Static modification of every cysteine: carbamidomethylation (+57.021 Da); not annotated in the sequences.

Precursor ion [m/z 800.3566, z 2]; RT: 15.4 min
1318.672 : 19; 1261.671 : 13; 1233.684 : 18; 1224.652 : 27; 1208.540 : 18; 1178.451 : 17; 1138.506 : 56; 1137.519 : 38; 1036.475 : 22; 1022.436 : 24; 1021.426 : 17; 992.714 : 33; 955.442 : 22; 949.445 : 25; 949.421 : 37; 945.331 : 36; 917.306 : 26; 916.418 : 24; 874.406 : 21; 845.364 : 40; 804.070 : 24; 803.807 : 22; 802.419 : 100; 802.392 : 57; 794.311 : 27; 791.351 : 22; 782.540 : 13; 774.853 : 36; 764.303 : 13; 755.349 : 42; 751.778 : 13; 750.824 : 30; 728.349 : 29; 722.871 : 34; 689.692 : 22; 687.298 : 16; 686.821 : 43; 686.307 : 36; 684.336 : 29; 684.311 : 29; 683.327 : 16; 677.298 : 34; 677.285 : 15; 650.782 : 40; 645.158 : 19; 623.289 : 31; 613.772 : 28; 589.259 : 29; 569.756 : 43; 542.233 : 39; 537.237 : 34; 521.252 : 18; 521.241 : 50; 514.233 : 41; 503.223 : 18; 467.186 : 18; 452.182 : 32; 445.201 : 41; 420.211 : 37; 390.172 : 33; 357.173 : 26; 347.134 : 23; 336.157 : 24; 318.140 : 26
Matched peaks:
420.211 → y4
445.201 → b4-H2O
521.252 → y5
677.298 → y13-H2O^2+
684.311 → y6
686.307 → y13^2+
750.824 → y14^2+
755.349 → y7
791.351 → p-H2O^2+
845.364 → b8
874.406 → y8-H2O
916.418 → b9
949.445 → y9
1036.475 → y10
1137.519 → y11
Candidates, best first:
1) VEFSTSGHAYTDTGK: confident
Mods: none
Theoretical neutral mass: 1598.7213 Da
Precursor error: -14.1 ppm
Intensity explained: 24%
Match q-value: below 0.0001
Peptide ends: one end was not made by the enzyme
Order not fixed by the main ion series: F3-S4, G7-H8, D12-K15

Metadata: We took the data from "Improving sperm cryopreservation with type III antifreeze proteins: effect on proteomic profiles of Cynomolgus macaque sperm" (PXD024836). Recorded for this sample: organism: Macaca fascicularis; material: sperm. The enzyme used for digestion was trypsin. Measured on timsTOF Pro.